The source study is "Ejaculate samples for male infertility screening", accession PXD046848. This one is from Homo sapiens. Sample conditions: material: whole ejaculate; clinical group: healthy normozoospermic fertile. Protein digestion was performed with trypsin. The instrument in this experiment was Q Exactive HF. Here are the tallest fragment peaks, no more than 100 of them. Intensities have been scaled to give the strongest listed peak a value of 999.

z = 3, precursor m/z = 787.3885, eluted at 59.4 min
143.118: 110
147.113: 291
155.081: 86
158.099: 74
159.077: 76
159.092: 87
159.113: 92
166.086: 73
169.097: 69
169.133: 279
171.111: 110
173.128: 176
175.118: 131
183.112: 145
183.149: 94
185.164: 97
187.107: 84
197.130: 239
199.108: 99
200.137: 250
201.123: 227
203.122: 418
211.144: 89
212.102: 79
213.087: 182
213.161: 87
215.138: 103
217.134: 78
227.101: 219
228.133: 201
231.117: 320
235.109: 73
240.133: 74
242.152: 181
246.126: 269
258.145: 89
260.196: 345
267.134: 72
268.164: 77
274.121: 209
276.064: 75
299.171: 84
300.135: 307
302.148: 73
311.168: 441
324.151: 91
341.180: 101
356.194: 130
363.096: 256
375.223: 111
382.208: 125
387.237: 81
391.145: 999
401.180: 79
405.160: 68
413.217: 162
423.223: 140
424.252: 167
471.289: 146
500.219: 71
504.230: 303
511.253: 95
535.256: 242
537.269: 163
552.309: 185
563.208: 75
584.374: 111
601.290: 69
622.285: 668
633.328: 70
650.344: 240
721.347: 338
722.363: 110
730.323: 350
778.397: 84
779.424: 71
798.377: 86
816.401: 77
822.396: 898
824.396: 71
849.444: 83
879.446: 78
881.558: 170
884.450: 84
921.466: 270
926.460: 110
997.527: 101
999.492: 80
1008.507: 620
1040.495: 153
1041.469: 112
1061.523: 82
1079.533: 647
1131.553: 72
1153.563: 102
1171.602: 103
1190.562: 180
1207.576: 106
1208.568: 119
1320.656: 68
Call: MVC[+57.0215]LPEPVNLQASVTVSC[+57.0215]DLK [very likely]
PTMs: carbamidomethylation on C3 and carbamidomethylation on C18 | Precursor error: -6.3 ppm | Matched intensity: 70% | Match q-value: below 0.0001 | Source protein: Phospholipase A1 member A (PLA1A, Q53H76) | Taxon: Homo sapiens | Observed mass: 2359.144 Da | Residues whose order the peaks leave open: M1-V2, P7-V8
Fragment matches:
147.11  y1+
159.08  int(AS)
159.11  int(SV-CO)
169.10  int(SV-H2O)
169.13  int(PV-CO)
173.13  int(VT-CO)
183.11  int(VT-H2O)
183.15  int(LP-CO)
187.11  int(SV)
197.13  int(PV)
199.11  int(PE-CO)
200.14  int(NL-CO)
201.12  int(VT)
203.12  a2+
211.14  int(LP)
227.10  int(PE)
228.13  int(NL)
231.12  b2+
240.13  int(ASV-H2O)
246.13  int(C[+57.0215]L-CO)
258.15  int(ASV)
260.20  y2+
274.12  int(C[+57.0215]L)
276.06  int(C[+57.0215]D)
311.17  int(PVN)
356.19  int(NLQ)
363.10  int(SC[+57.0215]D)
375.22  y3+
391.15  b3+
423.22  int(PEPV)
424.25  int(PVNL)
500.22  int(C[+57.0215]LPE)
504.23  b4+
535.26  y4+
552.31  int(PVNLQ)
601.29  b5+
622.29  y5+
721.35  y6+
730.32  b6+
822.40  y7+
921.47  y8+
926.46  b8+
1008.51  y9+
1040.50  b9+
1061.52  y10-H2O+
1079.53  y10+
1153.56  b10+
1190.56  y11-NH3+
1207.58  y11+
1320.66  y12+